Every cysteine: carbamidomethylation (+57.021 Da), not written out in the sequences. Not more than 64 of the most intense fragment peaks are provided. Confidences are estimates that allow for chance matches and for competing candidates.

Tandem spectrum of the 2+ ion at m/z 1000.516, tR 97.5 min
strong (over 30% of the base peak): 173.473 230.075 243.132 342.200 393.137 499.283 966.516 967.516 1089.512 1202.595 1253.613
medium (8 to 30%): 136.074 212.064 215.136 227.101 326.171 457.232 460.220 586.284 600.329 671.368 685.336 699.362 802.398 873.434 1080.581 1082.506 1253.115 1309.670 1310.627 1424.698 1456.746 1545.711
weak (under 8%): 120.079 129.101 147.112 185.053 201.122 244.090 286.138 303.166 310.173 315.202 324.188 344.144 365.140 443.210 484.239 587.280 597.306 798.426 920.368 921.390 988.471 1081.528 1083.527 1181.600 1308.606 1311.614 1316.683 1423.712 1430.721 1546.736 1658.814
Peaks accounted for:
mz,ion
243.132,b2
1202.595,y12
499.283,y5
342.200,b3
1089.512,y11
1545.711,y15
600.329,y6
215.136,a2
873.434,y9
685.336,b6
671.368,y7
802.398,y8
1658.814,y16
798.426,b7
147.112,y1
286.138,internal TPS
324.188,b3-H2O
1430.721,y14
988.471,y10
344.144,internal IDD
201.122,y2-NH3
129.101,y1-H2O
443.210,internal VIDD
315.202,y3
Peptide candidates:
#1 ELVIDDIITDAMATPSPAK, very high
Elemental formula: C87H146N20O31S; Intensity explained: 34%; Backbone bonds with an ion: 15 of 18; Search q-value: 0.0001; Protein match: Heat shock 70 kDa protein 12A (ROHU_001263, A0A498P302); Protein positions: 5-23; Organism: Labeo rohita; Precursor neutral mass: 1999.017 Da

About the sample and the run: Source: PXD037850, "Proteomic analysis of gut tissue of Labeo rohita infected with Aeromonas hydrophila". The sample comes from Labeo rohita. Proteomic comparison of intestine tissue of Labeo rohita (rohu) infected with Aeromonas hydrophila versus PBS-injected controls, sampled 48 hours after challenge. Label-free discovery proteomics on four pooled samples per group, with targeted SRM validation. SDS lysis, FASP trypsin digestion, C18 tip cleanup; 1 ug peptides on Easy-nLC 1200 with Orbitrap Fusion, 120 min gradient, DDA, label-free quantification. Sample details: material: intestine tissue; treatment: vehicle (PBS injection); time: 48 hours post infection. The peptides come from proteins digested with trypsin. MS2 spectra: HCD, acquired on Orbitrap Fusion.